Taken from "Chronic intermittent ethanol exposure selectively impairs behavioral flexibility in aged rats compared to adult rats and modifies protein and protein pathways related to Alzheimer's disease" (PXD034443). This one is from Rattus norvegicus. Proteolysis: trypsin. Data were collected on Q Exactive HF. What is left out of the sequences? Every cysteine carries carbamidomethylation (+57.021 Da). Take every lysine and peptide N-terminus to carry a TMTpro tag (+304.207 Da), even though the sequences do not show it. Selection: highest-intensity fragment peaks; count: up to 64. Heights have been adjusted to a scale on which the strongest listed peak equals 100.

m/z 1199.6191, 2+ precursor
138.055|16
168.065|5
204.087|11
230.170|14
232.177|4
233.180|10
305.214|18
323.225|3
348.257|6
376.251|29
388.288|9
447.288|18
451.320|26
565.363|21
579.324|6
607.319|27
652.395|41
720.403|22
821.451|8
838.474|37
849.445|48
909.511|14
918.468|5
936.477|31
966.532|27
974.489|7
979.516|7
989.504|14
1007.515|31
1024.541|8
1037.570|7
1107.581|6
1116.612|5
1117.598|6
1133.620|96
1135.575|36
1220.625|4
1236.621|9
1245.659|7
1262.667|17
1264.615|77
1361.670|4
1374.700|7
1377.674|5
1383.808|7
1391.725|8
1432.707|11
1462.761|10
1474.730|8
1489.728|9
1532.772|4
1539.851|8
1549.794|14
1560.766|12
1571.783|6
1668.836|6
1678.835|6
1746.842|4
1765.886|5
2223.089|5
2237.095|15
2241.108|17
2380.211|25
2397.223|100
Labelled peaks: 451.320 is y_1; 565.363 is y_2; 652.395 is y_3; 838.474 is y_4; 909.511 is y_5; 966.532 is y_6; 1037.570 is y_7; 1391.725 is y_10; 1462.761 is y_11; 1549.794 is y_12; 1678.835 is y_13; 376.251 is b_1; 447.288 is b_2; 607.319 is b_3; 720.403 is b_4; 849.445 is b_5; 936.477 is b_6; 1007.515 is b_7; 1135.575 is b_8; 1264.615 is b_9; 1361.670 is b_10; 1432.707 is b_11; 1489.728 is b_12; 1560.766 is b_13; 1746.842 is b_14; 821.451 is y_4-NH3; 1116.612 is y_8-H2O; 1117.598 is y_8-NH3; 1245.659 is y_9-H2O; 1374.700 is y_10-NH3; 1532.772 is y_12-NH3; 918.468 is b_6-H2O; 989.504 is b_7-H2O; 348.257 is a_1; 579.324 is a_3; 979.516 is a_7; 1107.581 is a_8; 1236.621 is a_9; 305.214 is whole tag
Candidates, best first:
  AACLESAQEPAGAWSNK (0.99)
Chemical formula: C91[13C]14H166N24[15N]4O33S
Calculated mass: 2397.2244 Da
Cleavages seen: 16 of 16
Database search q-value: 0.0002
Protein's organism: Rattus norvegicus
Observed mass: 2397.224 Da
Residues the ladder does not order: none